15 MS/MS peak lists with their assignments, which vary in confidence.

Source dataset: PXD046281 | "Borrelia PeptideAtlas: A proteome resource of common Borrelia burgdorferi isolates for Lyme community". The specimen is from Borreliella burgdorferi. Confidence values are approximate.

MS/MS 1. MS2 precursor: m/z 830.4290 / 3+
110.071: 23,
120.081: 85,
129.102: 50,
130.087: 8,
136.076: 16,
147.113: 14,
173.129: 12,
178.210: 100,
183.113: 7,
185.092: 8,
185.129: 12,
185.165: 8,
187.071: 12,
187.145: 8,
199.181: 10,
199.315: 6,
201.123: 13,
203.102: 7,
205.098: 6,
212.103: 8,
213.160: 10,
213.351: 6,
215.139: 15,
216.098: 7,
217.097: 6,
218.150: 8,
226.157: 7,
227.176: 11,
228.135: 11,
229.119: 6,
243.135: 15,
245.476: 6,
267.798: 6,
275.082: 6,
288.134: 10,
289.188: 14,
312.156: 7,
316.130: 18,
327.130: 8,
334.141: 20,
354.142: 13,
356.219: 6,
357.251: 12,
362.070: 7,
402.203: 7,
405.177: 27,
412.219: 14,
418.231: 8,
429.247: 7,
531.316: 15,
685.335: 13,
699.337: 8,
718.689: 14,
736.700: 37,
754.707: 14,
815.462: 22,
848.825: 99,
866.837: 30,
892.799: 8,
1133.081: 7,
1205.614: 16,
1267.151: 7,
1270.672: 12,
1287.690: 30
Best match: no reliable match

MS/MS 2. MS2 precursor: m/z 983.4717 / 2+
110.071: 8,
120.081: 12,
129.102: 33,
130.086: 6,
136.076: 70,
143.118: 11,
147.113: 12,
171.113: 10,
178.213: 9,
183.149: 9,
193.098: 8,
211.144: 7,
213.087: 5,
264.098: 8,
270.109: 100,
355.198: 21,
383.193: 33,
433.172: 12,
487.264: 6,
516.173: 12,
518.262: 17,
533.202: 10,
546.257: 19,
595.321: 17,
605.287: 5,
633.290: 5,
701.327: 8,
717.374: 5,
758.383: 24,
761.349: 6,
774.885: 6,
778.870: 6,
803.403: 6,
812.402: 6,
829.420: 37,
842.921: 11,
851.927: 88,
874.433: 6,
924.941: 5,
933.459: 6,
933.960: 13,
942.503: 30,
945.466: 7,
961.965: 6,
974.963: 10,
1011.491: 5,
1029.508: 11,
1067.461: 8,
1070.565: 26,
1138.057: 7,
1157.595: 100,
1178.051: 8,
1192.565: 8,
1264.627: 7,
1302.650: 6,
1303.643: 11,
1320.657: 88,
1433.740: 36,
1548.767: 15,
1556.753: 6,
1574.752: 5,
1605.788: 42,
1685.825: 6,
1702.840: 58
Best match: [+42.0106]-GYPGDLYSQLAYRYEK selected as M+1 0.99
Cleavages seen: 13 of 15
Assigned peaks: y1-18 = 129.102; y1-17 = 130.086; imm Y = 136.076; y1 = 147.113; int. PGD = 270.109; int. PGDL = 383.193; int. YPGD = 433.172; int. PGDLY = 546.257; y4 = 595.321; int. PGDLYS = 633.290; y11^2 = 717.374; y5 = 758.383; y12^2 = 774.885; y13^2 = 803.403; y6-17 = 812.402; y6 = 829.420; y14-18^2 = 842.921; y14^2 = 851.927; y15-17^2 = 924.941; y15^2 = 933.459; y15^2 13C = 933.960; y7 = 942.503; y8 = 1070.565; y9 = 1157.595; y10-18 = 1302.650; y10-17 = 1303.643; y10 = 1320.657; y11 = 1433.740; y12 = 1548.767; y13 = 1605.788; y14-17 = 1685.825; y14 = 1702.840

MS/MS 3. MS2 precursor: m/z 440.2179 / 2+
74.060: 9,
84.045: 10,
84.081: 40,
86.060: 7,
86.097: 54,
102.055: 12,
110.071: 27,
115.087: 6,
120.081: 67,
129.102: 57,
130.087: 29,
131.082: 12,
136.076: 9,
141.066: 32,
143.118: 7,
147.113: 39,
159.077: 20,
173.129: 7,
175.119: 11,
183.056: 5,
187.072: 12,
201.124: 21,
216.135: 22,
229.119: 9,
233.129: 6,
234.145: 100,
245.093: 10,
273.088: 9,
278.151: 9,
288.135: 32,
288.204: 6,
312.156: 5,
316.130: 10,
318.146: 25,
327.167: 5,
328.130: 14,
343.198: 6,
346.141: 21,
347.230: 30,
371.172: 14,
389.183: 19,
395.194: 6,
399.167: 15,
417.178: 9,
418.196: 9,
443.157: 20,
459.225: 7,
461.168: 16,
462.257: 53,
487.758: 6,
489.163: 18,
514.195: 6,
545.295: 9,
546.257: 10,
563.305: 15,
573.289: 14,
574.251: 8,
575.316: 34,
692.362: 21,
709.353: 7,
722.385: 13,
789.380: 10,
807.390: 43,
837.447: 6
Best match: [+42.0106]-SGVMDLSK selected as M+1 0.99
Cleavages seen: 5 of 7
Assigned peaks: imm K-17 = 84.081; imm L/I = 86.097; a1 = 102.055; y1-18 = 129.102; y1-17 = 130.087; y1 = 147.113; a2 = 159.077; b2 = 187.072; y2-18 = 216.135; y2 = 234.145; int. GVM = 288.135; int. VMD = 346.141; y3 = 347.230; a4 = 389.183; b4-18 = 399.167; b4 = 417.178; int. VMDL = 459.225; y4 = 462.257; b5-18 = 514.195; y6 = 692.362

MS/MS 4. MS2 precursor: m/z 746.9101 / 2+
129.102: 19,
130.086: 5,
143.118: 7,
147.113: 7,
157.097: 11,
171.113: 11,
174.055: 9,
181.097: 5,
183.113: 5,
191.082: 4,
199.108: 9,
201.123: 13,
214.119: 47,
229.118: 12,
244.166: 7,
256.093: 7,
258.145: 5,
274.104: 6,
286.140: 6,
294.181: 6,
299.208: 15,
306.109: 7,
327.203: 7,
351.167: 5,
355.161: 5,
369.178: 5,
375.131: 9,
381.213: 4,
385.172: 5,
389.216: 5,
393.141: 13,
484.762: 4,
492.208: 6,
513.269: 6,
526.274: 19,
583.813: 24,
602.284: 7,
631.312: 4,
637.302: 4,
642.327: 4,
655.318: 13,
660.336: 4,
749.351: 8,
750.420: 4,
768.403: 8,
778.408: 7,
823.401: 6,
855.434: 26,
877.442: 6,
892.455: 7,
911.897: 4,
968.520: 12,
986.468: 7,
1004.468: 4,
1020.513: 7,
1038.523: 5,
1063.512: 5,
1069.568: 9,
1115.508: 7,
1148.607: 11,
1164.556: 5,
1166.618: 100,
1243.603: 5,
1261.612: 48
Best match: [+42.0106]-IGIPTISIEHNQK selected as M+1 0.99
Cleavages seen: 9 of 12
Assigned peaks: y1-18 = 129.102; y1-17 = 130.086; y1 = 147.113; y2-17 = 258.145; y3 = 389.216; y8^2 = 484.762; y4 = 526.274; y10^2 = 583.813; y5-18 = 637.302; y5 = 655.318; y6 = 768.403; y7 = 855.434; y8 = 968.520; y9 = 1069.568; y10-18 = 1148.607; y10 = 1166.618

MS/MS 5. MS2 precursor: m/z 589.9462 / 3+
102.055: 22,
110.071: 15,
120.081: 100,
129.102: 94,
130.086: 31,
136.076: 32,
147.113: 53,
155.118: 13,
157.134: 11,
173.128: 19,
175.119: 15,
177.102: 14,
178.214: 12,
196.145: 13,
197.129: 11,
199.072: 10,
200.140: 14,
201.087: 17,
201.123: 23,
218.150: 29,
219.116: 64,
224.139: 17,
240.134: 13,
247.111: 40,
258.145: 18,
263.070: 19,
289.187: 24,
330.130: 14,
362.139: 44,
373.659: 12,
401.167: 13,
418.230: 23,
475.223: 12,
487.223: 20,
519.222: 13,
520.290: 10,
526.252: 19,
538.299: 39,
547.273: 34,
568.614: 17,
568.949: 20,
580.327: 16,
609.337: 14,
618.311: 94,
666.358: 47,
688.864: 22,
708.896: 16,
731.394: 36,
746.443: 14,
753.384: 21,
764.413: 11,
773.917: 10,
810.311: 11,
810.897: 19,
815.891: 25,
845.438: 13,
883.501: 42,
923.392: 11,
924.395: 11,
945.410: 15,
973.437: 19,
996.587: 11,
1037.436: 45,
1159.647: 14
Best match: M[+15.9949]DEFRDLNIAEEAAK 0.99
Precursor mass error: +1.3 ppm; Cleavages seen: 12 of 14
Assigned peaks: imm E = 102.055; imm F = 120.081; y1-18 = 129.102; y1-17 = 130.086; y1 = 147.113; b2-64 = 199.072; y2-18 = 200.140; y2-17 = 201.123; y2 = 218.150; b2 = 263.070; y3 = 289.187; int. AEE = 330.130; int. AEEA = 401.167; y4 = 418.230; b8^2 = 519.222; y5 = 547.273; precursor-64^3 = 568.614; precursor-64^3 13C = 568.949; y6 = 618.311; y12^2 = 688.864; y7 = 731.394; y13^2 = 753.384; b6 = 810.311; y14^2 = 810.897; y8 = 845.438; b7 = 923.392; b7 13C = 924.395; b8-64 = 973.437; b8 = 1037.436

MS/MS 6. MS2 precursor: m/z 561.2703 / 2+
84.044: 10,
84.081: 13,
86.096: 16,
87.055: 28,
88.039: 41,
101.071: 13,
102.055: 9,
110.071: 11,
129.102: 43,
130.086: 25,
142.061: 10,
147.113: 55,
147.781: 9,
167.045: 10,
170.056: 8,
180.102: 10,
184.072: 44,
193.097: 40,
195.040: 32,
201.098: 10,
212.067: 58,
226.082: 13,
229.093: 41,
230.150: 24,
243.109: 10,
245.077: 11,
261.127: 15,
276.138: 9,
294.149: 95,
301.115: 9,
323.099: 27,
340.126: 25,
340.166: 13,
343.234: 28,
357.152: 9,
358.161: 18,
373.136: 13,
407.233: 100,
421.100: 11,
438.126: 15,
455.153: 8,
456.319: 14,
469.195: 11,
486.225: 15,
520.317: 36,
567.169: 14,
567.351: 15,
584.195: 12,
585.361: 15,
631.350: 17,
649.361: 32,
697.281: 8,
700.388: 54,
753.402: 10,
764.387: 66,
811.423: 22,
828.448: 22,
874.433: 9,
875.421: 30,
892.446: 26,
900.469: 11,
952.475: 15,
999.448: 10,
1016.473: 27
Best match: NNQDEILM[+15.9949]K selected as M+1 0.99
Cleavages seen: 7 of 8
Assigned peaks: imm E-18 = 84.044; imm K-17 = 84.081; imm L/I = 86.096; a1 = 87.055; imm D = 88.039; imm Q = 101.071; imm E = 102.055; y1-18 = 129.102; y1-17 = 130.086; y1 = 147.113; a2 = 201.098; b2-17 = 212.067; b2 = 229.093; y2-64 = 230.150; int. NQ = 243.109; int. DE = 245.077; int. LM[+15.9949] = 261.127; y2-18 = 276.138; y2 = 294.149; b3-17 = 340.126; y3-64 = 343.234; b3 = 357.152; int. DEI = 358.161; int. QDE = 373.136; y3 = 407.233; b4-17 = 455.153; y4-64 = 456.319; int. QDEI = 486.225; y4 = 520.317; b5-17 = 584.195; y5-64 = 585.361; y5-18 = 631.350; y5 = 649.361; b6-17 = 697.281; y6-64 = 700.388; y6 = 764.387; y7-64 = 828.448; y7-18 = 874.433; y7-17 = 875.421; y7 = 892.446

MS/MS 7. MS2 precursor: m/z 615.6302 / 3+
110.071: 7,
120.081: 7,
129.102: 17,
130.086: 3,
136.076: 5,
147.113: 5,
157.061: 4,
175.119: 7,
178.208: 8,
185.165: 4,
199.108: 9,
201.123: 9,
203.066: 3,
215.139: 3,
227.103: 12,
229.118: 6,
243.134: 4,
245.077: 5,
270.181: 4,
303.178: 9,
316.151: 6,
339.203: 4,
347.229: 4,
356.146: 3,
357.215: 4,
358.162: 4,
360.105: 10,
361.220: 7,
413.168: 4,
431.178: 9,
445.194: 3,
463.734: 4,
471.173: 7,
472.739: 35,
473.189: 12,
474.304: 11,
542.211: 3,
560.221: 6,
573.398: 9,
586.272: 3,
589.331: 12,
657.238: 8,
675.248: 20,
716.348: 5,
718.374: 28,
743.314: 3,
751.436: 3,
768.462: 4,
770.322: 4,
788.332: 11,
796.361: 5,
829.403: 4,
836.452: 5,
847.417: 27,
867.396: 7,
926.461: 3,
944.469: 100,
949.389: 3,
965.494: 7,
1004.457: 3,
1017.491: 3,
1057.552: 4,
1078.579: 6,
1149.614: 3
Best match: unassigned

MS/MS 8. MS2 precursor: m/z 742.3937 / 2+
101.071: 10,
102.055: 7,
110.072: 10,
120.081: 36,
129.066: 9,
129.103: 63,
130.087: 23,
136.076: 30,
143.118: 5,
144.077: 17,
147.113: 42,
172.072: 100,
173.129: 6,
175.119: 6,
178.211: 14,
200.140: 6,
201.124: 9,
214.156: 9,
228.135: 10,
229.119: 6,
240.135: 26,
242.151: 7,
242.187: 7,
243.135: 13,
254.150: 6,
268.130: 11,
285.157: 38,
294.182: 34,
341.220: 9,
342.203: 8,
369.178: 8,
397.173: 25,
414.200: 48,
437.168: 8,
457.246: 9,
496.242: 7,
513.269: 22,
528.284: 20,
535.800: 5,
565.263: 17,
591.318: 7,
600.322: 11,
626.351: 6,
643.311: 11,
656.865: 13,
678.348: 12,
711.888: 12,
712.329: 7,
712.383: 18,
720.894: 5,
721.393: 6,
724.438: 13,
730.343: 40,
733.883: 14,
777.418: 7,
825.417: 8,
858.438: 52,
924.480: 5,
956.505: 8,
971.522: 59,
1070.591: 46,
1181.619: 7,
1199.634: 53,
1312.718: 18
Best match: [+42.0106]-Q[+0.9840]IEVIKSDAYFK 0.90
Precursor mass error: +8.2 ppm; Cleavages seen: 11 of 11
Assigned peaks: imm E = 102.055; imm F = 120.081; y1-18 = 129.103; y1-17 = 130.087; imm Y = 136.076; y1 = 147.113; int. EV-28 = 201.124; int. EV = 229.119; int. IK = 242.187; int. IE = 243.135; y2 = 294.182; int. IEV = 342.203; int. SDAY = 437.168; y3 = 457.246; y4 = 528.284; y9^2 = 535.800; y10-18^2 = 591.318; y10^2 = 600.322; y5 = 643.311; y11^2 = 656.865; y6-18 = 712.329; y6 = 730.343; precursor-17^2 = 733.883; y7 = 858.438; b8 = 956.505; y8 = 971.522; y9 = 1070.591; y10-18 = 1181.619; y10 = 1199.634; y11 = 1312.718

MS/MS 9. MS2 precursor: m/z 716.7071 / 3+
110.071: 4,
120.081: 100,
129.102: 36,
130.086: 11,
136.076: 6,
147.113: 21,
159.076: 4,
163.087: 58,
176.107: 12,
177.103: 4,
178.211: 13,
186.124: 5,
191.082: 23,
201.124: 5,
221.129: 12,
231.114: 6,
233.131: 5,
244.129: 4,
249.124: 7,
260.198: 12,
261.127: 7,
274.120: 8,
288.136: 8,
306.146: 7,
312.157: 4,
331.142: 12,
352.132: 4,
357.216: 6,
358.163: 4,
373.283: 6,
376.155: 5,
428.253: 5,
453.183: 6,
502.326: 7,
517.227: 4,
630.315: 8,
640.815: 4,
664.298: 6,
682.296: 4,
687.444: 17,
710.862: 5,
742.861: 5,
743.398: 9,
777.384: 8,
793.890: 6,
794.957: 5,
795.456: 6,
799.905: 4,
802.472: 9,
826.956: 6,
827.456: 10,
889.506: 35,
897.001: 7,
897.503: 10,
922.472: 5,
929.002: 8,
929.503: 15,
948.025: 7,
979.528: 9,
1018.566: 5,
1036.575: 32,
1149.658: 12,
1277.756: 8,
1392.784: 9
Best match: [+42.0106]-FTGFM[+15.9949]LDKLFSDGKEIIK selected as M+1 0.99
Cleavages seen: 14 of 17
Assigned peaks: imm F = 120.081; y1-18 = 129.102; y1-17 = 130.086; y1 = 147.113; int. TG = 159.076; int. GK = 186.124; int. M[+15.9949]L-28 = 233.131; int. DK = 244.129; y2 = 260.198; int. M[+15.9949]L = 261.127; int. TGF-18 = 288.136; int. TGF = 306.146; int. GFM[+15.9949] = 352.132; int. LDK = 357.216; y3 = 373.283; int. M[+15.9949]LD = 376.155; int. GKEI = 428.253; int. TGFM[+15.9949] = 453.183; y4 = 502.326; y6 = 687.444; y14-64^2 = 794.957; y14-64^2 13C = 795.456; y7 = 802.472; y14^2 = 826.956; y14^2 13C = 827.456; y8 = 889.506; y16-64^2 = 897.001; y16-64^2 13C = 897.503; y16^2 = 929.002; y16^2 13C = 929.503; y17^2 = 979.528; y9-18 = 1018.566; y9 = 1036.575; y10 = 1149.658; y11 = 1277.756; y12 = 1392.784

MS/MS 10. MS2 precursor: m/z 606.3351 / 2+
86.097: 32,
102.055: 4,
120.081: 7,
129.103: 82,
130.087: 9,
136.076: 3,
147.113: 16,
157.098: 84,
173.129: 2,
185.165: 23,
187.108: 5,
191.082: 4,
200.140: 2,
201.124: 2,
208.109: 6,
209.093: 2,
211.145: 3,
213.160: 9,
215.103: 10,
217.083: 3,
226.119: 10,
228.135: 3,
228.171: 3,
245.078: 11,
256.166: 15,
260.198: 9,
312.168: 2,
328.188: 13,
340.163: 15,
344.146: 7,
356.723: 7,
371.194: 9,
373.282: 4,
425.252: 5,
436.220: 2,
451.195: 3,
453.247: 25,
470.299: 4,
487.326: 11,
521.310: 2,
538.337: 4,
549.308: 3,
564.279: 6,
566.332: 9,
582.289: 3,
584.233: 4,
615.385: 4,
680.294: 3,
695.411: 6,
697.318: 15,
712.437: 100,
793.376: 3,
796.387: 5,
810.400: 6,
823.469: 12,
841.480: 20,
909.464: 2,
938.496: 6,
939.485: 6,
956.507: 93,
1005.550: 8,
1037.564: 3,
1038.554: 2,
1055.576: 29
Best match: [+42.0106]-LVDEPQNLIK selected as M+1 0.90
Cleavages seen: 9 of 9
Assigned peaks: imm L/I = 86.097; imm E = 102.055; y1-18 = 129.103; y1-17 = 130.087; y1 = 147.113; int. VD-28 = 187.108; int. NL-28 = 200.140; int. VD = 215.103; int. DE-28 = 217.083; int. PQ = 226.119; int. NL = 228.135; int. DE = 245.078; y2 = 260.198; int. PQN = 340.163; int. VDE = 344.146; y6^2 = 356.723; y3 = 373.282; int. PQNL = 453.247; y4-17 = 470.299; y4 = 487.326; int. PQNLI = 566.332; y5 = 615.385; y6-17 = 695.411; y6 = 712.437; y7-18 = 823.469; y7 = 841.480; y8-18 = 938.496; y8-17 = 939.485; y8 = 956.507; y9-18 = 1037.564; y9-17 = 1038.554; y9 = 1055.576

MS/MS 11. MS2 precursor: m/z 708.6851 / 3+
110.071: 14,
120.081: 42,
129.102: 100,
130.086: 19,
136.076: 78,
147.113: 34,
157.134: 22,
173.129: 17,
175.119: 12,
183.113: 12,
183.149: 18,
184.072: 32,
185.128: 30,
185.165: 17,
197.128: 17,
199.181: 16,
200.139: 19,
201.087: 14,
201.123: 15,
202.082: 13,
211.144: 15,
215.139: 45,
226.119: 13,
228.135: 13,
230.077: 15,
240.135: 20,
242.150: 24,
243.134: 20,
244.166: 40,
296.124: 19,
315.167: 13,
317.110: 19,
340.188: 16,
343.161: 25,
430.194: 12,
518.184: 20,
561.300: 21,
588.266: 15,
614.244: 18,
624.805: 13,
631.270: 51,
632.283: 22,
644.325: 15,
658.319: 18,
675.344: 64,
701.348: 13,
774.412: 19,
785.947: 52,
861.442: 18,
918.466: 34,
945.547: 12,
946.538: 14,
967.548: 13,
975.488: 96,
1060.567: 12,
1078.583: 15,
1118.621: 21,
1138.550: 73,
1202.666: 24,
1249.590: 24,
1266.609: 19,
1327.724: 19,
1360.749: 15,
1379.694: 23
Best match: unassigned

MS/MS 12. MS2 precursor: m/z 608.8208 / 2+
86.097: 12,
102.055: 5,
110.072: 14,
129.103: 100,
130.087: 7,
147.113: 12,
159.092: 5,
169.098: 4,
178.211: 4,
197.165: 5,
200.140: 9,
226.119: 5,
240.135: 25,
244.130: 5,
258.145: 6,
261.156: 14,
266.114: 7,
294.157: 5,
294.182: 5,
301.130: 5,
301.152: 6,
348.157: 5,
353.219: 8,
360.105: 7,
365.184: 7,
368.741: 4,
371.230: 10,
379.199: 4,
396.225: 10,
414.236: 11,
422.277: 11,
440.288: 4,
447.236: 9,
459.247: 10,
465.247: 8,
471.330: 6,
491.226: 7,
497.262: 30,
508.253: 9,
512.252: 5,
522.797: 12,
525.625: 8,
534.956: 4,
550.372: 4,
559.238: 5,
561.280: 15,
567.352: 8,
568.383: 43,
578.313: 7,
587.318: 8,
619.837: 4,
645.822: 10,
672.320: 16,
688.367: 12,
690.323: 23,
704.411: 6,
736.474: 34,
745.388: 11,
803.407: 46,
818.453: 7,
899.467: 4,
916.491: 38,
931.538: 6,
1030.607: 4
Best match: [+42.0106]-EKLLENWNK selected as M+1 0.90
Cleavages seen: 8 of 8
Assigned peaks: imm L/I = 86.097; imm E = 102.055; y1-18 = 129.103; y1-17 = 130.087; y1 = 147.113; imm W = 159.092; y2-17 = 244.130; y2 = 261.156; y3 = 447.236; y8^2 = 522.797; y4 = 561.280; y5 = 690.323; y6 = 803.407; y7-17 = 899.467; y7 = 916.491

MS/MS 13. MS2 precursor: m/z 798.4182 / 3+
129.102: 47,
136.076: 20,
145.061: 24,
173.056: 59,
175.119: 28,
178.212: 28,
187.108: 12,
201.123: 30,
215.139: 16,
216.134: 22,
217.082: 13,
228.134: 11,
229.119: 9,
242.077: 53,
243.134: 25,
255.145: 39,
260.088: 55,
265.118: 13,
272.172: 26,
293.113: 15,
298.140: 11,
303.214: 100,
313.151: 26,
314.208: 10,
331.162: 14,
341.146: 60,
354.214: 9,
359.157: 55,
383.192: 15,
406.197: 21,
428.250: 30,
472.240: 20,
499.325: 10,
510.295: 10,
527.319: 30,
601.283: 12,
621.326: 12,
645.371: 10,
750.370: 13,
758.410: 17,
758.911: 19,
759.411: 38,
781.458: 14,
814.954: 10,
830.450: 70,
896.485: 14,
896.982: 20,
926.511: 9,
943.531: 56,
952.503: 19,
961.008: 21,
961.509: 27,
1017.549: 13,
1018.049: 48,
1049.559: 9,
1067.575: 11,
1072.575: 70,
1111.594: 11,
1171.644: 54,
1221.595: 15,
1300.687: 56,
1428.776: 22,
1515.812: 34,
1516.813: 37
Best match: [+42.0106]-ESVIEYLSKEVELANNLDKR selected as M+2 0.99
Cleavages seen: 15 of 19
Assigned peaks: imm Y = 136.076; y1 = 175.119; y2 = 303.214; int. IEY = 406.197; y5 = 645.371; y13^2 = 758.410; y13^2 13C = 758.911; y6 = 759.411; y14^2 = 814.954; y7 = 830.450; y15^2 = 896.485; y15^2 13C = 896.982; y8-17 = 926.511; y8 = 943.531; y16^2 = 961.008; y16^2 13C = 961.509; y17^2 = 1017.549; y17^2 13C = 1018.049; y9 = 1072.575; y10 = 1171.644; y11 = 1300.687; y12 = 1428.776; y13 = 1515.812; y13 13C = 1516.813

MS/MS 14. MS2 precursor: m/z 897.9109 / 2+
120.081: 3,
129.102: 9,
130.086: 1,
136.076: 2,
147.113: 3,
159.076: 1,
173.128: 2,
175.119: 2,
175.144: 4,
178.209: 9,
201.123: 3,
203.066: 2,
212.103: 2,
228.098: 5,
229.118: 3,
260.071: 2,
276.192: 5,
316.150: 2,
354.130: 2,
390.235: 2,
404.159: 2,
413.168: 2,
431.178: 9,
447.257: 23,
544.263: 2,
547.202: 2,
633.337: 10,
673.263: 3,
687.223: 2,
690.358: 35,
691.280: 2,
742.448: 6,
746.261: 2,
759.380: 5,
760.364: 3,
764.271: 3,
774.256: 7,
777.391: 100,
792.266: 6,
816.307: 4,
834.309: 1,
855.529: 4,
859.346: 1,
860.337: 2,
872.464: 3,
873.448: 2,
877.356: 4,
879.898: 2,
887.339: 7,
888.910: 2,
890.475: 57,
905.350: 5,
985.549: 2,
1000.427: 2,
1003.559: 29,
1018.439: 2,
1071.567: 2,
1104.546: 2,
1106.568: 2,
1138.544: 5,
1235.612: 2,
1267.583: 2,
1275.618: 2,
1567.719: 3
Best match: no reliable match

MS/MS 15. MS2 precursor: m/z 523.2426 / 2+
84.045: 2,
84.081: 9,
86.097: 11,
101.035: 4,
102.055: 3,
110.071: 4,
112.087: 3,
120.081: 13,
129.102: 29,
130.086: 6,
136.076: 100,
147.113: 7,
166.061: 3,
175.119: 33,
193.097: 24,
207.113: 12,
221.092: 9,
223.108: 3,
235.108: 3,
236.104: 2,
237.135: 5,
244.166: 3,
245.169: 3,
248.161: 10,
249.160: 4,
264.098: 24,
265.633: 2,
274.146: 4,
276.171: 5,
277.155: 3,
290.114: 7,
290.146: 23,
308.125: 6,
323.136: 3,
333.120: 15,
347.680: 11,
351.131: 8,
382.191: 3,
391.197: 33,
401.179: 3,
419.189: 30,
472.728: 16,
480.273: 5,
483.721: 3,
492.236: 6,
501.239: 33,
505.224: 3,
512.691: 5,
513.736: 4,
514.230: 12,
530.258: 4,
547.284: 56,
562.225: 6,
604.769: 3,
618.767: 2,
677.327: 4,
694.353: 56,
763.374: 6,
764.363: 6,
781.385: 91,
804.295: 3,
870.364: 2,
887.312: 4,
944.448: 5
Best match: [+42.0106]-GYSFKEDR selected as M+2 0.90
Cleavages seen: 7 of 7
Assigned peaks: imm E-18 = 84.045; imm K-17 = 84.081; imm E = 102.055; imm R-17 = 112.087; imm F = 120.081; imm Y = 136.076; y1 = 175.119; a2 = 235.108; y4-17^2 = 265.633; y4^2 = 274.146; int. FK = 276.171; y2 = 290.146; y5^2 = 347.680; y6-18^2 = 382.191; y6^2 = 391.197; y3-18 = 401.179; y3 = 419.189; y7^2 = 472.728; precursor-17^2 = 513.736; precursor-17^2 13C = 514.230; y4-17 = 530.258; y4 = 547.284; y5-17 = 677.327; y5 = 694.353; y6-18 = 763.374; y6-17 = 764.363; y6 = 781.385; y7 = 944.448